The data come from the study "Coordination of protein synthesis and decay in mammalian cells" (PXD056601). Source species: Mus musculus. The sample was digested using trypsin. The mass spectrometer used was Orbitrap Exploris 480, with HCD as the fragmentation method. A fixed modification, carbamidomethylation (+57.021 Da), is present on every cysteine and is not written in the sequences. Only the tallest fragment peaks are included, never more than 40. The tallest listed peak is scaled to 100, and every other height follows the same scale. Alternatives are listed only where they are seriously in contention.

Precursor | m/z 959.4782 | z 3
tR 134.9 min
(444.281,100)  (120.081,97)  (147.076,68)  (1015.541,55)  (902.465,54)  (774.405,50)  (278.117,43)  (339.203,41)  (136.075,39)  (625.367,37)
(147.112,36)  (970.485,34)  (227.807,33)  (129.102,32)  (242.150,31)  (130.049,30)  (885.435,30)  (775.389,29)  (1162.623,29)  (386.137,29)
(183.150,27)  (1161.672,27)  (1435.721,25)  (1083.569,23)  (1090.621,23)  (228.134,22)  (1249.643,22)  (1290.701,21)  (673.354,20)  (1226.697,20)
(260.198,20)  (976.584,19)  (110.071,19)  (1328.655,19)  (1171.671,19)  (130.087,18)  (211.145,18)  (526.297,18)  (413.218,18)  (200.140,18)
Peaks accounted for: 147.112 -> y1 +K, 260.198 -> y2 +L, 444.281 -> y4 +PS, 673.354 -> y6 +ND, 774.405 -> y7 +T, 902.465 -> y8 +Q, 1015.541 -> y9 +I, 1162.623 -> y10 +F, 1249.643 -> y11 +S, 1435.721 -> y13 +GE, 228.134 -> b3 +LGG, 413.218 -> b5 +GQ, 526.297 -> b6 +L, 625.367 -> b7 +V, 970.485 -> b10 +SEE, 1083.569 -> b11 +L, 1328.655 -> b13 +MN, 129.102 -> y1-H2O, 130.087 -> y1-NH3, 885.435 -> y8-NH3, 200.140 -> a3, 242.150 -> int. QL, 120.081 -> imm(F)
First choice: LGGGQLVSEELMNLGESFIQTNDPSLK
Confidence: 0.99
Modifications: none; Elemental formula: C124H202N32O44S; Calculated mass: 2875.4273 Da; Precursor mass error: -5.1 ppm; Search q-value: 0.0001; Source protein: Zinc finger homeobox protein 3 (Zfhx3, Q61329); Species: Mus musculus; Precursor neutral mass: 2875.413 Da